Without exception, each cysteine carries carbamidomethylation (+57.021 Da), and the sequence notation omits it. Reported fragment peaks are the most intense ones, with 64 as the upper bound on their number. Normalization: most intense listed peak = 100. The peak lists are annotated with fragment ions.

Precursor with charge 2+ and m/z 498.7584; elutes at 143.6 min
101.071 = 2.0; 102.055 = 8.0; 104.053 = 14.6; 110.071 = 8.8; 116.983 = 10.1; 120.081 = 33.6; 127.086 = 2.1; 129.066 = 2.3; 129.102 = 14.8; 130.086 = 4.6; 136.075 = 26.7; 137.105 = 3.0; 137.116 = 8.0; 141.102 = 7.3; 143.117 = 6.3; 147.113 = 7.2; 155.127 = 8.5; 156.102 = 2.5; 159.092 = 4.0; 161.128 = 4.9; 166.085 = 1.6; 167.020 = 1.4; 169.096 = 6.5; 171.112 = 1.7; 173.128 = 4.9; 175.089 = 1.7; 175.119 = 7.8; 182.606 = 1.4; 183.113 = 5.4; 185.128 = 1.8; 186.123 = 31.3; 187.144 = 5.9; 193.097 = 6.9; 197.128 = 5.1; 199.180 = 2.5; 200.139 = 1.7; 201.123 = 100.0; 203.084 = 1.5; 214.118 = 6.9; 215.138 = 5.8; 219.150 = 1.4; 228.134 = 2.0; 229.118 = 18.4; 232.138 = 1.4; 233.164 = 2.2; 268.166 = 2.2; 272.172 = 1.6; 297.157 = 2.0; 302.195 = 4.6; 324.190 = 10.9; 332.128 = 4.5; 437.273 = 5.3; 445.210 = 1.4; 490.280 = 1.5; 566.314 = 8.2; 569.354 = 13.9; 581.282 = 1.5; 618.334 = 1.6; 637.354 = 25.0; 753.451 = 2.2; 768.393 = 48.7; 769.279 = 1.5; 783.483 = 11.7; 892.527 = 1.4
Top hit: no reliable match

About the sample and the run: The sample comes from Homo sapiens. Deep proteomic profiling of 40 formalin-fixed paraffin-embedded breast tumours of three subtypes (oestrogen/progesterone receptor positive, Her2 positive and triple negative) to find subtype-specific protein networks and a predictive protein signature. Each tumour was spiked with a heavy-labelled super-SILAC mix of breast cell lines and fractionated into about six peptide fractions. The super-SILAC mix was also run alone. Sample conditions: material: breast tumour tissue (FFPE) spiked with super-SILAC mix. Protein cleavage by trypsin. Fragmentation | HCD.